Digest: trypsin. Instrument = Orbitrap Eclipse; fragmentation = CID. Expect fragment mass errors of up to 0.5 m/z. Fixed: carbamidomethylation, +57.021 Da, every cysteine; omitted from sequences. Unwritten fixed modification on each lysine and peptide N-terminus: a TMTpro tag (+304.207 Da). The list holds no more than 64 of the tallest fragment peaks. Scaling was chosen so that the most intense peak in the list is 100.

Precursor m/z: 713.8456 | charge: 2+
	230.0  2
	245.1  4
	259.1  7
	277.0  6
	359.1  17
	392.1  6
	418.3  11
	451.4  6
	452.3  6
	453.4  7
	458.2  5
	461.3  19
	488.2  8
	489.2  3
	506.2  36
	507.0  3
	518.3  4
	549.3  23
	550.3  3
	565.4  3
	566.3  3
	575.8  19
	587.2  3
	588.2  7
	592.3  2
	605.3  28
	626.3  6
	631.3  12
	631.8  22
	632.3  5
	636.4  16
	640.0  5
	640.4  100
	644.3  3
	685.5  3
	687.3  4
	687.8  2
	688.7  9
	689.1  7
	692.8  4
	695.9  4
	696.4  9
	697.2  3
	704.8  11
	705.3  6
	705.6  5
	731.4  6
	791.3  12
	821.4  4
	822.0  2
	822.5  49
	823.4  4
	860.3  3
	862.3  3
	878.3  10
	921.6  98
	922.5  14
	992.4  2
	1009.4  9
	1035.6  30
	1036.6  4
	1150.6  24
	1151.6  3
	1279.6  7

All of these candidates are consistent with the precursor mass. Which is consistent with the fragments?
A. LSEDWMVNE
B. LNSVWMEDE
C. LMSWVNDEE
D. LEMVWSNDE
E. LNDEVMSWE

C.

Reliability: confident
Peaks accounted for: 259.1: y2-H2O; 277.0: y2; 392.1: y3; 418.3: b1; 488.2: y4-H2O; 506.2: y4; 549.3: b2; 550.3: b2 M+1; 587.2: y5-H2O; 588.2: y5-NH3; 605.3: y5; 636.4: b3; 704.8: precursor-H2O(2+); 791.3: y6; 822.5: b4; 823.4: b4 M+1; 860.3: y7-H2O; 878.3: y7; 921.6: b5; 922.5: b5 M+1; 992.4: y8-NH3; 1009.4: y8; 1035.6: b6; 1036.6: b6 M+1; 1150.6: b7; 1151.6: b7 M+1; 1279.6: b8